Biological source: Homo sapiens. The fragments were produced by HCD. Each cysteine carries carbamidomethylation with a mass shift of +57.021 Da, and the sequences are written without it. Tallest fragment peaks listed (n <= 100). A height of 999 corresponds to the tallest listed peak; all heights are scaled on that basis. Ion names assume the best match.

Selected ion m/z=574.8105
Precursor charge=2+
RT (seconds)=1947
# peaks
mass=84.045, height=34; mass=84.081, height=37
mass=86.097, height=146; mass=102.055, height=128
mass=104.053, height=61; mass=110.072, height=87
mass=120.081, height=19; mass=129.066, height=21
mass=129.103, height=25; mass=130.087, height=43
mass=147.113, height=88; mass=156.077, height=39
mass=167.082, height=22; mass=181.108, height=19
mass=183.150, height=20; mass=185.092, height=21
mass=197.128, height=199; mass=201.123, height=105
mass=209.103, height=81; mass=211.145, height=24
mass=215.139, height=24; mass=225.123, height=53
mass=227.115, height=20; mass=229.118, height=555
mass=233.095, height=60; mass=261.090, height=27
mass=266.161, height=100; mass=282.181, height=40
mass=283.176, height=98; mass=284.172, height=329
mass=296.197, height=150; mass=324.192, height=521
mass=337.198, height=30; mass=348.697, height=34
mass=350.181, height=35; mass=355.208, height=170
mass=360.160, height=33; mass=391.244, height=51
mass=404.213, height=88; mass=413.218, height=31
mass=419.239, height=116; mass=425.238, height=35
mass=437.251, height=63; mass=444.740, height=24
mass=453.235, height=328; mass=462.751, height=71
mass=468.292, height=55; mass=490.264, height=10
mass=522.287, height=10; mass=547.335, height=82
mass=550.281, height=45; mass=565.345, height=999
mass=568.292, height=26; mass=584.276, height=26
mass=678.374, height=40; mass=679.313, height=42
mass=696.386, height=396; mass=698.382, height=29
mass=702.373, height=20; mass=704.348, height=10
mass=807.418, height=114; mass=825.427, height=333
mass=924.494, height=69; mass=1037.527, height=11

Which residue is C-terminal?
K = lysine.

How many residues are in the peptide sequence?
The peptide has 10 residues.

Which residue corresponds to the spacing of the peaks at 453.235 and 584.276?
The gap comes to 131.041. The residue that fits is methionine (M), residue mass 131.040.

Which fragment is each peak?
y1: 147.113
y2: 284.172
y3: 355.208
y4: 468.292
y5: 565.345
y5++: 283.176
y6: 696.386
y6++: 348.697
y7: 825.427
y7++: 413.218
y8: 924.494
y8++: 462.751
b2: 225.123
b3: 324.192
b4: 453.235
b5: 584.276
y1-H2O: 129.103
y1-NH3: 130.087
y2-H2O: 266.161
y3-H2O: 337.198
y7-H2O: 807.418
y7-H2O++: 404.213
a1: 84.045
a2: 197.128
a3: 296.197
a4: 425.238
int(AH-CO): 181.108
int(PL-CO): 183.150
int(VE-CO): 201.123
int(AH): 209.103
int(PL): 211.145
int(VE): 229.118
int(EM-CO): 233.095
int(EM): 261.090
int(PLA): 282.181
int(VEM): 360.160
int(PLAH): 419.239
immonium K-NH3: 84.081
immonium L/I: 86.097
immonium E: 102.055
immonium M: 104.053
immonium H: 110.072

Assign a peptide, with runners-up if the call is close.
(-17.03)-QIVEMPLAHK (secure)